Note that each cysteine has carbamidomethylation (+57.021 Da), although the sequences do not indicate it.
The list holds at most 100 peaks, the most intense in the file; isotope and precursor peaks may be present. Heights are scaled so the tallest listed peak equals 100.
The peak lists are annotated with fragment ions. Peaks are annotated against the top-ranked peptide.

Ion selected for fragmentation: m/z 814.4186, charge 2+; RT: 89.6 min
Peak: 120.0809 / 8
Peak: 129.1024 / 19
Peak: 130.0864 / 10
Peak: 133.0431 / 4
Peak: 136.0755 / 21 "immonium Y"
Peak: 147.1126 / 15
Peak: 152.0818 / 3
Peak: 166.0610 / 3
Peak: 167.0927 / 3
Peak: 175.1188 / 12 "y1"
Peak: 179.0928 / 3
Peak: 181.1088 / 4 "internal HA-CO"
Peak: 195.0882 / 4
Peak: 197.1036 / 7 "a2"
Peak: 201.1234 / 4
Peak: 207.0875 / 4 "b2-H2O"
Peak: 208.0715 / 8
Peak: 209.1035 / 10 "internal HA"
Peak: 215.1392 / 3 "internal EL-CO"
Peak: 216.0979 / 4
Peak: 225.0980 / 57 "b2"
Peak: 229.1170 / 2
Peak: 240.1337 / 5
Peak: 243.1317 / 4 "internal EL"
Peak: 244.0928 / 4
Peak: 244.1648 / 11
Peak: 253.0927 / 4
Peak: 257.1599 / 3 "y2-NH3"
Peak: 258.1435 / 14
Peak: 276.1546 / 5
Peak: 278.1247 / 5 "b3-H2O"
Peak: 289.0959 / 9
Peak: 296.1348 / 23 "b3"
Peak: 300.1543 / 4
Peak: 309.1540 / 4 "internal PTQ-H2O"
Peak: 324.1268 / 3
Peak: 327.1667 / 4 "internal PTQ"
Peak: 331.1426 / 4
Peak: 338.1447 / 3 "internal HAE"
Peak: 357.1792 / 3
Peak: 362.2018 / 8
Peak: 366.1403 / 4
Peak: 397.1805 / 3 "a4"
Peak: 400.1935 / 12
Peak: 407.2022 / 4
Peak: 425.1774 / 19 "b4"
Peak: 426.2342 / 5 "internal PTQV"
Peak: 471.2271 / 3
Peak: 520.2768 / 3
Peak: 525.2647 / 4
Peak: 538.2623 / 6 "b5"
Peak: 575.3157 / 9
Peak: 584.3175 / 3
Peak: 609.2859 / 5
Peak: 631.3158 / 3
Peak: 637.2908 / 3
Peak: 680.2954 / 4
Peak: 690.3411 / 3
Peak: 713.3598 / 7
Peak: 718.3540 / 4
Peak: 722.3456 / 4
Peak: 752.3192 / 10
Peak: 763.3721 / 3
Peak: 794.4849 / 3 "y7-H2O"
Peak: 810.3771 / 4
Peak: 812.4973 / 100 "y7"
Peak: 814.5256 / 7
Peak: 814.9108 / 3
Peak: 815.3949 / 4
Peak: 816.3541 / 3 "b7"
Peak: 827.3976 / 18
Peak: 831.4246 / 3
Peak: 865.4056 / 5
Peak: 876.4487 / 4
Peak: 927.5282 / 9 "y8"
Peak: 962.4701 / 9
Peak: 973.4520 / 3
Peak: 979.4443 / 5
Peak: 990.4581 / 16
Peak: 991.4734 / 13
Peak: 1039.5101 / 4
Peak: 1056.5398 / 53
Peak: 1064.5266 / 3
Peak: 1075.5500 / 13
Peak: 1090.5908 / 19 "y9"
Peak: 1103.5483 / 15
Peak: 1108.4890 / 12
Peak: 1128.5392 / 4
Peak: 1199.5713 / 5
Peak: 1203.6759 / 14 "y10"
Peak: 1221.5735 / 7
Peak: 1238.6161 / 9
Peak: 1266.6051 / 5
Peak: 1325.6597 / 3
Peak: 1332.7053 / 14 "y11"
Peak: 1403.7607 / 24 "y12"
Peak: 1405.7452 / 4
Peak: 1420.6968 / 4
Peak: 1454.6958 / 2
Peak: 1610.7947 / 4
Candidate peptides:
1. SHAELYDPTQVIVR (90%)
Theoretical neutral mass: 1626.8366 Da; Bond coverage: 7 of 13; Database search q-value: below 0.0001; Neutral mass: 1626.823 Da; Stretches of unproven order: S1-H2, P8-V13

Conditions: The sample was sourced from Schistosoma mansoni. Adult worms perfused from mice at 45 days, fixed in RNAlater, microdissected; sonicated, RapiGest denaturation, reduction/alkylation, trypsin digestion; nano-LC-MS/MS DDA on Q Exactive HF, Orbitrap Fusion (CID/HCD) or Q Exactive (geLC). Experimental condition: material: male head; time: adult, 45 days after mouse infection; sex: male. Proteins were cut into peptides with trypsin.